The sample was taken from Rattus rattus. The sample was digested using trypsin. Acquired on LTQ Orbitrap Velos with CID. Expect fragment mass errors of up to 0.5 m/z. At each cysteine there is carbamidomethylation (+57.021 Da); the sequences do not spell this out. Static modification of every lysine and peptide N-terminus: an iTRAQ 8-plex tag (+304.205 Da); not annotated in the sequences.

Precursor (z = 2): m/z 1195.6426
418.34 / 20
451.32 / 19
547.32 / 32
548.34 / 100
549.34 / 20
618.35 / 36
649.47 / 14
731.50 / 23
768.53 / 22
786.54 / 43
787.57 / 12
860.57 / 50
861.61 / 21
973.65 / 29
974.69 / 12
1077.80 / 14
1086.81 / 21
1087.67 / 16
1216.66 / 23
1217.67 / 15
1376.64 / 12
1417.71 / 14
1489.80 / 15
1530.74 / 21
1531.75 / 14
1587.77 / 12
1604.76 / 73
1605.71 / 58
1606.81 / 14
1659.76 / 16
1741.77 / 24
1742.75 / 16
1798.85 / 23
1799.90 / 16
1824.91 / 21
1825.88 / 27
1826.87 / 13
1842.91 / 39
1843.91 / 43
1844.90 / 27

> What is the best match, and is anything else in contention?
LEALELNECIDHTPK
Probability correct: 99%
Could also be: none in contention

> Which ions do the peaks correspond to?
b1 at 418.34, y1 at 451.32, b2 at 547.32, y2 at 548.34, y2 iso1 at 549.34, b3 at 618.35, y3 at 649.47, b4 at 731.50, y4-H2O at 768.53, y4 at 786.54, y4 iso1 at 787.57, b5 at 860.57, b5 iso1 at 861.61, b6 at 973.65, b6 iso1 at 974.69, b8 at 1216.66, b8 iso1 at 1217.67, b9 at 1376.64, y9 at 1417.71, b10 at 1489.80, y10 at 1530.74, y10 iso1 at 1531.75, b11-NH3 at 1587.77, b11 at 1604.76, b11 iso1 at 1605.71, y11 at 1659.76, b12 at 1741.77, b12 iso1 at 1742.75, b13-H2O at 1824.91, b13-NH3 or y13-H2O at 1825.88, b13 at 1842.91, y13 at 1843.91, y13 iso1 at 1844.90